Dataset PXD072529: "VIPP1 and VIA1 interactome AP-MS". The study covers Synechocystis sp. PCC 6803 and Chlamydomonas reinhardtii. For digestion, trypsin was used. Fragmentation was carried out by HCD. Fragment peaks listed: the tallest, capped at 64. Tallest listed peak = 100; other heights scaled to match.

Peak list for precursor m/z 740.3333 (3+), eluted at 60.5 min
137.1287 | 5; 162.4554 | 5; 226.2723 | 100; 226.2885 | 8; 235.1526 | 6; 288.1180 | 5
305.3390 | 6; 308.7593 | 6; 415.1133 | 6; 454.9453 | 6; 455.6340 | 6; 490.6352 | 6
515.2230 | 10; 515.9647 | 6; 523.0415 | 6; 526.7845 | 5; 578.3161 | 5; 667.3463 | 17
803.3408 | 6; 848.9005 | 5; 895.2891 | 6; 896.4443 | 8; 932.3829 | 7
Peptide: HGHNEIDEPM(+15.99)FTQPLM(+15.99)YK
ID confidence: very likely, 90%
Modifications: oxidation on M10 and oxidation on M16 | Precursor mass error: -1.9 ppm | Organism: Chlamydomonas reinhardtii | Order not shown by the fragments: H1-E5, I6-D7, M10-F11, T12-Q13, P14-K18
Fragment assignments:
137.1287 | 5 none; 162.4554 | 5 none; 226.2723 | 100 none; 226.2885 | 8 none; 235.1526 | 6 none; 288.1180 | 5 b5++
305.3390 | 6 none; 308.7593 | 6 none; 415.1133 | 6 none; 454.9453 | 6 none; 455.6340 | 6 none; 490.6352 | 6 none
515.2230 | 10 b9++; 515.9647 | 6 none; 523.0415 | 6 none; 526.7845 | 5 none; 578.3161 | 5 none; 667.3463 | 17 y5+
803.3408 | 6 b7+; 848.9005 | 5 none; 895.2891 | 6 none; 896.4443 | 8 y7+; 932.3829 | 7 b8+